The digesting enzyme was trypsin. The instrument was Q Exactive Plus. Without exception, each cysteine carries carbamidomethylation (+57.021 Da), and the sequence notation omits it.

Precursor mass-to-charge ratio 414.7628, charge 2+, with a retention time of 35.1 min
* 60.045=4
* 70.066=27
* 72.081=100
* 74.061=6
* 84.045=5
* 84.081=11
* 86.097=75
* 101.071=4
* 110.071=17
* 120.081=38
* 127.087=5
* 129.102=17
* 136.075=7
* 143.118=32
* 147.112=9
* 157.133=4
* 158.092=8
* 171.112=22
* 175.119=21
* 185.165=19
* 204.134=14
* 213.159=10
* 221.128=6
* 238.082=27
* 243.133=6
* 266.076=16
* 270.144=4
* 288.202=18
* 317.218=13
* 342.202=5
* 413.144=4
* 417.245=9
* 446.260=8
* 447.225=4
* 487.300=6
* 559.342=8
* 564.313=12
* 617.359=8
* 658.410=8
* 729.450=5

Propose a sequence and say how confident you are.
VAVIELGK [0.99]

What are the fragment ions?
72.08 (Imm-V), 84.05 (Imm-E-H2O), 84.08 (Imm-K-NH3), 86.10 (Imm-L/I), 129.10 (y1-H2O+), 143.12 (a2+), 147.11 (y1+), 171.11 (b2+), 185.17 (internal-VI-CO), 204.13 (y2+), 213.16 (internal-VI), 243.13 (internal-IE), 317.22 (y3+), 342.20 (internal-VIE), 446.26 (y4+), 559.34 (y5+), 658.41 (y6+), 729.45 (y7+)

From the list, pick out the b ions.
b2.

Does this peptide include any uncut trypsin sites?
No.

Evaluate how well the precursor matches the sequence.
The calculated m/z equals 414.7631; accordingly, the error equals -0.7 ppm.